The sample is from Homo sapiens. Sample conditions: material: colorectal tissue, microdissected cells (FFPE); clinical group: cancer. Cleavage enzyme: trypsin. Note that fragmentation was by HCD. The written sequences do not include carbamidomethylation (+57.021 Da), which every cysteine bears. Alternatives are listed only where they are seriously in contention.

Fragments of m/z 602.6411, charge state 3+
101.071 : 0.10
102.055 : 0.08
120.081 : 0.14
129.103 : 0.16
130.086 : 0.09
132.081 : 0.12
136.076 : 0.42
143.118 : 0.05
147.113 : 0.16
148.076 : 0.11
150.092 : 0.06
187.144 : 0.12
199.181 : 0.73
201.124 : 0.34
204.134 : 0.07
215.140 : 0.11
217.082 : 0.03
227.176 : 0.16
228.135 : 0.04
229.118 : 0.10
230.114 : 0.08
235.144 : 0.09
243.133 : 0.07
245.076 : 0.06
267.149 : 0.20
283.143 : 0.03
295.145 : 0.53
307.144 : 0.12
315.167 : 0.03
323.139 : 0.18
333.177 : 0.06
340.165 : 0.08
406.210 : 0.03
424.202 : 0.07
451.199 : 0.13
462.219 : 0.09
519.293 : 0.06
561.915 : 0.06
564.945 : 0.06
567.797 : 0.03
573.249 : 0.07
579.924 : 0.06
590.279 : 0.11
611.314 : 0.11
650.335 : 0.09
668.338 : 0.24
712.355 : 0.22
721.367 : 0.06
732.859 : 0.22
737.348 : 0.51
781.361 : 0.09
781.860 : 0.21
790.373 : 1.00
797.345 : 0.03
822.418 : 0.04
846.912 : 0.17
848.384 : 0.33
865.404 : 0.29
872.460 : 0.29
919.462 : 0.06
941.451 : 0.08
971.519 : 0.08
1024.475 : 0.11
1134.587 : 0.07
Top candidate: LLN[+0.9840]ENSYVPREAGSQK
Confidence in the match: secure, 99%
Modifications: deamidation on N3 | Precursor mass error: +3.3 ppm | Matched intensity: 51% | Bonds covered: 9 of 15 | Species: Homo sapiens | Precursor neutral mass: 1804.901 Da | Residues the ladder does not order: P9-Q15
Peak assignments:
imm. Q	101.07
imm. E	102.06
y1-H2O	129.10
y1-NH3	130.09
imm. Y	136.08
y1	147.11
a2	199.18
int LN[+0.9840]-CO	201.12
int N[+0.9840]E-CO	217.08
b2	227.18
int LN[+0.9840]	229.12
int N[+0.9840]E	245.08
y15+++	564.95
y10++	567.80
y11++	611.31
y12++	668.34
y13++	732.86
y14-H2O++	781.36
y14-NH3++	781.86
y14++	790.37
y15++	846.91
y8	872.46
y9	971.52
y10	1134.59